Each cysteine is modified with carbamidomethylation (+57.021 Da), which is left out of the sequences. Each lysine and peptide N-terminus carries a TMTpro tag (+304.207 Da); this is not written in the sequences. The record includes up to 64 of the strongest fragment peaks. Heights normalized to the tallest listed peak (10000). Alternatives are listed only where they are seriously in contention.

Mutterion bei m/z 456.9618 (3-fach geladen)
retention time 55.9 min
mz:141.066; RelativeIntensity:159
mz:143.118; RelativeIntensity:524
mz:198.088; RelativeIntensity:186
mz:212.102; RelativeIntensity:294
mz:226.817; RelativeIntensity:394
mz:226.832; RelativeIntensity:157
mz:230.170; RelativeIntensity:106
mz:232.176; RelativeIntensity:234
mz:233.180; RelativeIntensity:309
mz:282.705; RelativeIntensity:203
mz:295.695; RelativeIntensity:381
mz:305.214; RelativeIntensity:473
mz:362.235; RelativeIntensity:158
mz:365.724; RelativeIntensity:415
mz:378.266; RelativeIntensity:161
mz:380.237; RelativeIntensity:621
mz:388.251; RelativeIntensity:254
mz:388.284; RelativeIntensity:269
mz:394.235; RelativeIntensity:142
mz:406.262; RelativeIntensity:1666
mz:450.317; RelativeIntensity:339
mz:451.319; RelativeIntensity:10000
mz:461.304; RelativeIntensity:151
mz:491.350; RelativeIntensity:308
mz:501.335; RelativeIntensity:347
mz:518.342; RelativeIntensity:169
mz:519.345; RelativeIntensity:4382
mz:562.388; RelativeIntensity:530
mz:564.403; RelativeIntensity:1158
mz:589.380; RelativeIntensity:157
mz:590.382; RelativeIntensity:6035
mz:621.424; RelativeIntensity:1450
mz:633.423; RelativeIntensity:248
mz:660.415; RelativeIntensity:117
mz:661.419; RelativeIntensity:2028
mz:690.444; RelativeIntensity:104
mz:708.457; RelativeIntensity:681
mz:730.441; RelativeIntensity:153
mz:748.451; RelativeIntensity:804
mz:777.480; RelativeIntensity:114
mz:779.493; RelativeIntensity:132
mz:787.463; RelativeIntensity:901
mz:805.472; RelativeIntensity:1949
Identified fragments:
| m/z | ion |
|---|---|
| 451.319 | y1 +K |
| 564.403 | y2 +I |
| 282.705 | y2²⁺ |
| 621.424 | y3 +G |
| 708.457 | y4 +S |
| 779.493 | y5 +A |
| 406.262 | b1 +T |
| 519.345 | b2 +L |
| 590.382 | b3 +A |
| 661.419 | b4 +A |
| 748.451 | b5 +S |
| 805.472 | b6 +G |
| 690.444 | y4-H2O |
| 501.335 | b2-H2O |
| 730.441 | b5-H2O |
| 787.463 | b6-H2O |
| 378.266 | a1 |
| 491.350 | a2 |
| 562.388 | a3 |
| 633.423 | a4 |
| 777.480 | a6 |
| 305.214 | whole tag |
Assignment: TLAASGIK [0.99]
Theoretical neutral mass: 1367.8633 Da; Mass error: +0.2 ppm; Intensity explained: 86%; Backbone bonds with an ion: 7 of 7; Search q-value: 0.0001; Stretches of unproven order: none

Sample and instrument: Enzymatic digestion was performed using trypsin. These spectra were measured on Orbitrap Fusion Lumos.